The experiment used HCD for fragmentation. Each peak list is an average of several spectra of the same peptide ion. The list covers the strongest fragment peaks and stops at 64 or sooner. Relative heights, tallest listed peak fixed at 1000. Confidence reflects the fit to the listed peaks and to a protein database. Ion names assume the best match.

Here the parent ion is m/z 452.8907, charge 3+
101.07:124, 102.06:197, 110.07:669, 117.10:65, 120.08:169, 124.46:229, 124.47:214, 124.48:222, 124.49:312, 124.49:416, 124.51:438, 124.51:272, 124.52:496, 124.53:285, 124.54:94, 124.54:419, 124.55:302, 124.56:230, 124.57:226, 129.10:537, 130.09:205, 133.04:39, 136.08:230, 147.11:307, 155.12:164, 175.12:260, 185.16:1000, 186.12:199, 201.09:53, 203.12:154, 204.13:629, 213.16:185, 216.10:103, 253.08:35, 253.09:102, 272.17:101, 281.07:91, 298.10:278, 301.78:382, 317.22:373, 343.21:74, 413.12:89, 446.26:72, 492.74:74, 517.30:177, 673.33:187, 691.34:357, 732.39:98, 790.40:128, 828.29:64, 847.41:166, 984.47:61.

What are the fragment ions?
101.07,Q immonium
102.06,E immonium
110.07,H immonium
129.10,y1-H2O+
130.09,y1-NH3+
133.04,C(cam) immonium
147.11,y1+
185.16,a2+
186.12,y2-H2O+
204.13,y2+
213.16,b2+
317.22,y3+
413.12,internal-C(+57.02)HD
446.26,y4+
492.74,y9++
517.30,y5+
732.39,y7+
847.41,y8+
984.47,y9+

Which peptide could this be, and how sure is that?
LVC(+57.02)HDSQAELGK (almost certain, 99%)

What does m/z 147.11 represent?
m/z: 147.11 | Ion: y1+ | Description: the last residue (K), charge 1+